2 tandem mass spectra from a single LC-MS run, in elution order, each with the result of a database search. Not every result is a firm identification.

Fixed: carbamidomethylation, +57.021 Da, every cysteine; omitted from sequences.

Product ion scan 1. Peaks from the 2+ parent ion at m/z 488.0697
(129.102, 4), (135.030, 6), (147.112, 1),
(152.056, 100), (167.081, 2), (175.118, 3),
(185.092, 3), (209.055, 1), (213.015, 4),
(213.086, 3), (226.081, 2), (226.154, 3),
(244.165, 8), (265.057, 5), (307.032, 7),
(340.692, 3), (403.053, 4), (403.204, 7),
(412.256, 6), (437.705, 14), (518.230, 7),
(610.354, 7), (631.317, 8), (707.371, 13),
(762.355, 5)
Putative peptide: unidentified

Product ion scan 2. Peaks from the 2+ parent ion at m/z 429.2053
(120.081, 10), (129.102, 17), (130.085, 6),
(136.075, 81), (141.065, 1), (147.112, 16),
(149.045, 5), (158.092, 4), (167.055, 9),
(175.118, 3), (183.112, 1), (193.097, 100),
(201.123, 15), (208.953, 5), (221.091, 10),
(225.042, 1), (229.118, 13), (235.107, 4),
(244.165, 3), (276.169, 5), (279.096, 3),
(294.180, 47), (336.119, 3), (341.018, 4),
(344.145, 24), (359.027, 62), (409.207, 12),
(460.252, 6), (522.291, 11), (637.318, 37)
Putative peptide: DLYGDFK
Posterior probability: 35%
Annotation:
(120.081, 10) "imm F", (129.102, 17) "y1-H2O+", (130.085, 6) "y1-NH3+",
(136.075, 81) "imm Y", (141.065, 1) "unknown", (147.112, 16) "y1+",
(149.045, 5) "unknown", (158.092, 4) "unknown", (167.055, 9) "unknown",
(175.118, 3) "unknown", (183.112, 1) "unknown", (193.097, 100) "unknown",
(201.123, 15) "a2+", (208.953, 5) "unknown", (221.091, 10) "unknown",
(225.042, 1) "unknown", (229.118, 13) "b2+", (235.107, 4) "unknown",
(244.165, 3) "unknown", (276.169, 5) "y2-H2O+", (279.096, 3) "unknown",
(294.180, 47) "y2+", (336.119, 3) "YGD internal", (341.018, 4) "unknown",
(344.145, 24) "unknown", (359.027, 62) "unknown", (409.207, 12) "y3+",
(460.252, 6) "unknown", (522.291, 11) "unknown", (637.318, 37) "unknown"

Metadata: Origin (species): Homo sapiens. Sample conditions: material: cancer cell line. Proteins were digested with trypsin. Instrument of acquisition: Q Exactive Plus.